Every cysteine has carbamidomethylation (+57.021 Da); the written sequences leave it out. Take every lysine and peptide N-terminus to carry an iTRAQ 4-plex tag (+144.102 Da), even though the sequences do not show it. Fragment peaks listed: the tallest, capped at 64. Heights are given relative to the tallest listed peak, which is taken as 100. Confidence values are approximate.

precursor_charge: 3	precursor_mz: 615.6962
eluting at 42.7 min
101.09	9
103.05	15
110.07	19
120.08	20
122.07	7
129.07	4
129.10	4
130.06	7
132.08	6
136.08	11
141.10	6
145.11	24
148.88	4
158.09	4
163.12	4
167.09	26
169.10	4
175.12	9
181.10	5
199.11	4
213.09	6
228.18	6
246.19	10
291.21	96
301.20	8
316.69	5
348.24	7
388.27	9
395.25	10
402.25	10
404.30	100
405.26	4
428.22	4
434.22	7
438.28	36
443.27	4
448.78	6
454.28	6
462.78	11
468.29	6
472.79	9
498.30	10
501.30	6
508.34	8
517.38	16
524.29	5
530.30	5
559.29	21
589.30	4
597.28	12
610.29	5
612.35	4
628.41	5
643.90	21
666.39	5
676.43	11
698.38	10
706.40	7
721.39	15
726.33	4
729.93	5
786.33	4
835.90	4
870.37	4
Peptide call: LEGDLKGPEVDIK (prob. 98%)
Modified residues: only the fixed ones; Calculated monoisotopic mass: 1844.0620 Da; Precursor mass error: +2.6 ppm; Backbone bonds with an ion: 6 of 12; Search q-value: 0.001; Protein: Neuroblast differentiation-associated protein AHNAK (AHNAK, Q09666); Organism: Homo sapiens; Order taken from the database: L1-E2, G3-D4, L5-K6, P8-D11
Fragment ions: 145.11 -> intact tag; 291.21 -> y1; 404.30 -> y2; 472.79 -> b6++; 501.30 -> b7++; 559.29 -> b4; 643.90 -> y9++; 721.39 -> b11++; 729.93 -> y11++

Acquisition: Source species: Homo sapiens. Recorded for this sample: material: brain vessel tissue; groups in itraq mix: control and three intracranial aneurysm subgroups (pooled). Proteins were proteolysed with trypsin. Instrument used: LTQ Orbitrap. Fragmentation used: HCD.